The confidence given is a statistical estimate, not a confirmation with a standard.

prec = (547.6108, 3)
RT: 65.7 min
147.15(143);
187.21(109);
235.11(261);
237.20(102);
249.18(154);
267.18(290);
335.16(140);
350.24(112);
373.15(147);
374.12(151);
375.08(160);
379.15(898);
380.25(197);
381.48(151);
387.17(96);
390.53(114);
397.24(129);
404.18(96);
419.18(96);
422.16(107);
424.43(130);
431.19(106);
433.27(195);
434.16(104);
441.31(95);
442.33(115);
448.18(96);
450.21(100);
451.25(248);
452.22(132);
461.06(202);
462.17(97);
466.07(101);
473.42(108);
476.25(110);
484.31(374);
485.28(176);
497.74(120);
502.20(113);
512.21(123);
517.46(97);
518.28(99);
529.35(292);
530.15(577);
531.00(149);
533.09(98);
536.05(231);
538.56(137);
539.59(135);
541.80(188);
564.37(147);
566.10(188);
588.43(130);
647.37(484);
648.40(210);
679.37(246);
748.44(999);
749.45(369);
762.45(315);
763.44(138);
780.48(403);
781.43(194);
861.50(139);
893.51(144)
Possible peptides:
1. EHIALDTLTYSSYK, 99%
PTMs: none
Calculated mass: 1639.8094 Da
Precursor error: +0.7 ppm
Intensity explained: 45%
Bond coverage: 10 of 13
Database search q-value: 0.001
Precursor neutral mass: 1639.811 Da
Order taken from the database: E1-H2, I3-A4, S12-Y13
Peak annotations: 147.15 is y1; 249.18 is b2-H2O; 267.18 is b2; 397.24 is y3; 431.19 is y7++; 433.27 is b4-H2O; 451.25 is b4; 484.31 is y4; 497.74 is b9++; 541.80 is parent-H2O+++; 564.37 is b5; 647.37 is y5; 648.40 is y5 iso1; 679.37 is b6; 748.44 is y6; 749.45 is y6 iso1; 762.45 is b7-H2O; 763.44 is b7-H2O iso1; 780.48 is b7; 781.43 is b7 iso1; 861.50 is y7; 893.51 is b8

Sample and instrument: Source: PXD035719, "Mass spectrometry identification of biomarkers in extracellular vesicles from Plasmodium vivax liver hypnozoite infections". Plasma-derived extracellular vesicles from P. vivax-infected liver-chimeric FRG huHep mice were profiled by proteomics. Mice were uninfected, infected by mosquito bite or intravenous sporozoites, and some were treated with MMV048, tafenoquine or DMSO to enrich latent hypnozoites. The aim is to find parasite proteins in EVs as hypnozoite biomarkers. The protein sample was treated with trypsin for digestion. Tandem mass spectra were obtained on Orbitrap Fusion Lumos by means of HCD fragmentation. Low-resolution MS/MS; allow 0.5 m/z on fragment masses.